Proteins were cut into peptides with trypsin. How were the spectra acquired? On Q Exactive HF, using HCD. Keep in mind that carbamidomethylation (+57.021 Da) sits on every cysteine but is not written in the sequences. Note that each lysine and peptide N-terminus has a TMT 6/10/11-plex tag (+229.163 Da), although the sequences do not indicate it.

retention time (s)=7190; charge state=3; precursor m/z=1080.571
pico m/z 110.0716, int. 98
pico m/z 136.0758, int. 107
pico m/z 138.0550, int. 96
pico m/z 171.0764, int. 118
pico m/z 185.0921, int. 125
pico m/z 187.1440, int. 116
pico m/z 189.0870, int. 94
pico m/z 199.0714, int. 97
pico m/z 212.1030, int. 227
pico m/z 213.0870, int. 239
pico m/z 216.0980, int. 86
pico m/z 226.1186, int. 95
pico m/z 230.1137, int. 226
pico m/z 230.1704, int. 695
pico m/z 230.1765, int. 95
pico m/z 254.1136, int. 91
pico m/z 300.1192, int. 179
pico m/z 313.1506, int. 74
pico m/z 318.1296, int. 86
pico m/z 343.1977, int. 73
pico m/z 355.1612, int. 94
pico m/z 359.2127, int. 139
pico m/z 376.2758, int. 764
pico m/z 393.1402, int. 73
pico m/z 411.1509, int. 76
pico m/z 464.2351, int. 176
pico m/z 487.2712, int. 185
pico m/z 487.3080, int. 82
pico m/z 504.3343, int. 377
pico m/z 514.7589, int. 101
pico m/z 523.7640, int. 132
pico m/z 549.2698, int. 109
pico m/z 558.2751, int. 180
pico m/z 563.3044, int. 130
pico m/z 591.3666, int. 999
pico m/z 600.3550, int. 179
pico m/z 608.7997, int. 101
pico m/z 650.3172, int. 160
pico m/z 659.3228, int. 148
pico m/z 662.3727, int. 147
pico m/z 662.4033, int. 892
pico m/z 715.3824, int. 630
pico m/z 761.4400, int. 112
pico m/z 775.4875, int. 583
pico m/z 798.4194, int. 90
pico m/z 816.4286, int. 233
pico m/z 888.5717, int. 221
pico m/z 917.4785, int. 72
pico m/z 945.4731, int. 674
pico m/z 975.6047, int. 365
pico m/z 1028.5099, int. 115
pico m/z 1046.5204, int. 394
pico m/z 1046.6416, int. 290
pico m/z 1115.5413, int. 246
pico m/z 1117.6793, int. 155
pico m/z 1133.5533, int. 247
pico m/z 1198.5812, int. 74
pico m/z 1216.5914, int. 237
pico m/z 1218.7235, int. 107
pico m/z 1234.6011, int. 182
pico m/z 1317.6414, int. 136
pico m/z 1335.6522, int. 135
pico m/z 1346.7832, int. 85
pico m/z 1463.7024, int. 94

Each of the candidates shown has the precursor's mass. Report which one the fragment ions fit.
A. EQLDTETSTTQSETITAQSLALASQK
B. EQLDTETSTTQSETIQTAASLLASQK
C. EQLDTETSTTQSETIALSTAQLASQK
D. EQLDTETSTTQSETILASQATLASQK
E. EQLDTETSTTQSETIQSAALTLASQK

B. Count of matched b and y ions: 18 for A, 22 for B, 17 for C, 17 for D and 18 for E.

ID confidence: 99%
Peak annotations:
y1: 376.2758
y2: 504.3343
y3: 591.3666
y4: 662.4033
y5: 775.4875
y6: 888.5717
y7: 975.6047
y8: 1046.6416
y9: 1117.6793
y10: 1218.7235
y11: 1346.7832
b1: 359.2127
b2: 487.2712
b3: 600.3550
b4: 715.3824
b5: 816.4286
b6: 945.4731
b7: 1046.5204
b8: 1133.5533
b9: 1234.6011
b10: 1335.6522
b11: 1463.7024
y2-17: 487.3080
b5-18: 798.4194
b7-18: 1028.5099
b8-18: 1115.5413
b9-18: 1216.5914
b10-18: 1317.6414
a6: 917.4785
internal TS-18: 171.0764
internal TS: 189.0870
internal TQ-18: 212.1030
internal QS: 216.0980
internal TQ: 230.1137
internal ETS-18: 300.1192
internal ETS: 318.1296
internal TIQ: 343.1977
cleaved tag: 230.1704